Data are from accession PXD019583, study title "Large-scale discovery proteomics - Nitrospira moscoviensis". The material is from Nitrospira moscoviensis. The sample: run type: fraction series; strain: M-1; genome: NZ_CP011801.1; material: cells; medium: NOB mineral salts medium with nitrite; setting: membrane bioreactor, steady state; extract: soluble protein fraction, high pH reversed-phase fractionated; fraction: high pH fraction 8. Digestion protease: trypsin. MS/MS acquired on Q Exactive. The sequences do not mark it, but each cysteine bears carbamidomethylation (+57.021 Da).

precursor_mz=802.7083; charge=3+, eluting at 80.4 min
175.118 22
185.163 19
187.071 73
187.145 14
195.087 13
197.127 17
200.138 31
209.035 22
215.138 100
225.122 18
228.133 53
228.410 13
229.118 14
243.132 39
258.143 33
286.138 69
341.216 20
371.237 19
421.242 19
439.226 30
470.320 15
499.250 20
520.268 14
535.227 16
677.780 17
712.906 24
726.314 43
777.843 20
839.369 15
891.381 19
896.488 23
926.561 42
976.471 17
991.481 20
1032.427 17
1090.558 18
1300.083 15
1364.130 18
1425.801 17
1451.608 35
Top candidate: DAVINLLDTPGHQDFSEDTYR - 90%
Formula: C104H156N28O38; Precursor mass error: -4.3 ppm; Share of listed intensity explained: 34%; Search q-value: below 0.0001; From protein: Peptide chain release factor 3 (prfC, A0A0K2GBV2); Location: 94-114; Species: Nitrospira moscoviensis
Identified fragments:
  187.071 b2+
  286.138 b3+
  726.314 y12++
  1451.608 y12+
  258.143 a3+
  439.226 y3+
  175.118 y1+
  341.216 int(INL)
  1032.427 y8+
  677.780 y11++